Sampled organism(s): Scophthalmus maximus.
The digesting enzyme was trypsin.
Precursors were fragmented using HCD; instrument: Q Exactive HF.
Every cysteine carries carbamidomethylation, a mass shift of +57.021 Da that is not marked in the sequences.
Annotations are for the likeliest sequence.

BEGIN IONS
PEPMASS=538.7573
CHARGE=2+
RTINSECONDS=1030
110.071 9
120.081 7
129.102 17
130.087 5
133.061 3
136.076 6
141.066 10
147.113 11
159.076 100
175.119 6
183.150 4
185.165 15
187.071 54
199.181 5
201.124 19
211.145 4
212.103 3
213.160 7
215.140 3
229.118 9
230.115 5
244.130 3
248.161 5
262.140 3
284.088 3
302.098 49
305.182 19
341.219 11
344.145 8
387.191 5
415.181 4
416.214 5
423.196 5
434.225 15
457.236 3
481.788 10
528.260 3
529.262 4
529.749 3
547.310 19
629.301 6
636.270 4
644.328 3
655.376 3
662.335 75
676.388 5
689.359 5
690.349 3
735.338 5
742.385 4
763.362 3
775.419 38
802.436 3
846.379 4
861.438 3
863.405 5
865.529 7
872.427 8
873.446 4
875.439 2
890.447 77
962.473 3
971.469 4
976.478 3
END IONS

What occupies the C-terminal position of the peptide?
It is lysine (K).

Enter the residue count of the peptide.
Peptide length = 10 residues.

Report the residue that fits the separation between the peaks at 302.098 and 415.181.
The residue mass of leucine or isoleucine (L/I) is 113.084, which matches the gap of 113.083.

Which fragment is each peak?
y1-H2O at 129.102; y1-NH3 at 130.087; y1 at 147.113; a2 at 159.076; b2 at 187.071; internal DI-CO at 201.124; internal DI at 229.118; y2 at 248.161; b3-H2O at 284.088; b3 at 302.098; y3 at 305.182; internal DID at 344.145; a4 at 387.191; b4 at 415.181; y4-H2O at 416.214; y4 at 434.225; p-H2O²⁺ at 529.749; y5 at 547.310; y6-H2O at 644.328; y6 at 662.335; y7 at 775.419; y8 at 890.447

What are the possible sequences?
DADIDIEGTK
P(correct): 0.99
Apparently also in the isolation window: VLQVCDKVD, charge 2, m/z 538.28; its peaks: b2 at 213.160; b3 at 341.219; y5 at 636.270; y6 at 735.338; y8 at 976.478